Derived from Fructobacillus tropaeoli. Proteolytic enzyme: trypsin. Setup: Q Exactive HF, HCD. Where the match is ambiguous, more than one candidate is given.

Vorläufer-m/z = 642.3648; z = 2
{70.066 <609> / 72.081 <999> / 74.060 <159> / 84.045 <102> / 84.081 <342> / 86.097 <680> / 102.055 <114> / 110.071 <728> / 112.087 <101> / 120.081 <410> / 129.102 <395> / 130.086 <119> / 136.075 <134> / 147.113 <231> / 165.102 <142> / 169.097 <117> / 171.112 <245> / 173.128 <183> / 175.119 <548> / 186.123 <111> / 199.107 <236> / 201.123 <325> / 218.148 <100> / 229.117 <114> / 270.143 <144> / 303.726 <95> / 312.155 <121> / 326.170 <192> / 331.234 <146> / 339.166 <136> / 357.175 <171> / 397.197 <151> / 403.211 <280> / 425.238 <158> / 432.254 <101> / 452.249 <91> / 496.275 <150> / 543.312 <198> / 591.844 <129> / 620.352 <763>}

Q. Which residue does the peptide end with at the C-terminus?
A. R, arginine.

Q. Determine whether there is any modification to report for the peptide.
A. Modifications to report: none.

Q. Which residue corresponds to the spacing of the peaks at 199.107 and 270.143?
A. Subtraction gives 71.036, which matches the residue mass of alanine (A) (71.037).

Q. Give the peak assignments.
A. 70.066 (immonium P); 74.060 (a(1)); 86.097 (immonium L/I); 112.087 (immonium R-17); 171.112 (a(2)); 175.119 (y(1)); 199.107 (b(2)); 270.143 (b(3)); 339.166 (b(4)-18); 357.175 (b(4)); 403.211 (y(3)); 432.254 (b(9)-18^2); 452.249 (b(5)-18); 543.312 (y(10)^2); 591.844 (y(11)^2)

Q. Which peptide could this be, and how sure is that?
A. TPASIAAIRPMR 99%